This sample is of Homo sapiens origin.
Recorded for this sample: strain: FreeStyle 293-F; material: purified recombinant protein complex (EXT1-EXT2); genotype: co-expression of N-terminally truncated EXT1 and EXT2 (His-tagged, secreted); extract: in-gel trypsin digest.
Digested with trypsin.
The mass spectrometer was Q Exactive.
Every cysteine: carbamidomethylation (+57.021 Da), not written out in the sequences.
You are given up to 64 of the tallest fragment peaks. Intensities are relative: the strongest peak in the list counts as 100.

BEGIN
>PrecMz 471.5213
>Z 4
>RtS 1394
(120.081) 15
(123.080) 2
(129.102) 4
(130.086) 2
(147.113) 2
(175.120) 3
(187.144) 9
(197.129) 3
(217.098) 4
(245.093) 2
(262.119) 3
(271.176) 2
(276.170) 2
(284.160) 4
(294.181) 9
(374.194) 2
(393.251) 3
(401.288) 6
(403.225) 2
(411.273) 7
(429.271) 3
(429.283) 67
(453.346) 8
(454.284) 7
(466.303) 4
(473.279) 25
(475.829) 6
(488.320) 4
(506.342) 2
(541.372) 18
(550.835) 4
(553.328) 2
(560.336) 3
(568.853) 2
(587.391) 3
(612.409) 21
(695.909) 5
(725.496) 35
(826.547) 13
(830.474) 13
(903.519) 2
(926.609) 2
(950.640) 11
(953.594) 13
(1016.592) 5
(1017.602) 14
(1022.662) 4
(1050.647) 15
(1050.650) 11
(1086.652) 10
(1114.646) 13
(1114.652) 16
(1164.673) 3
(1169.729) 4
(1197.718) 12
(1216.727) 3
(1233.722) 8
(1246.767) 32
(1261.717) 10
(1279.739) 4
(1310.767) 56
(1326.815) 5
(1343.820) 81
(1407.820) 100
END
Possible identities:
- FNTIPPLRKYM(ox)LVFK [near certain, 98%]
PTMs: oxidation on M11 | Elemental formula: C91H143N21O20S | Calculated mass: 1882.0539 Da | Error: +1.2 ppm | Share of listed intensity explained: 41% | Bonds covered: 6 of 14 | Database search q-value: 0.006 | Protein match: Exostosin-1 (EXT1, Q16394) | Position in protein: 253-267 | Order not fixed by the main ion series: F1-N2, T3-I4, P6-L12
Peak assignments: {"y1 +K": 147.11, "y2 +F": 294.18, "y3 +V": 393.25, "y3++": 197.13, "y10": 1310.77, "y11 +P": 1407.82, "b2 +FN": 262.12, "y1-H2O": 129.10, "y1-NH3": 130.09, "y2-H2O": 276.17, "y10-CH4SO": 1246.77, "y11-CH4SO": 1343.82, "b2-NH3": 245.09, "imm(F)": 120.08}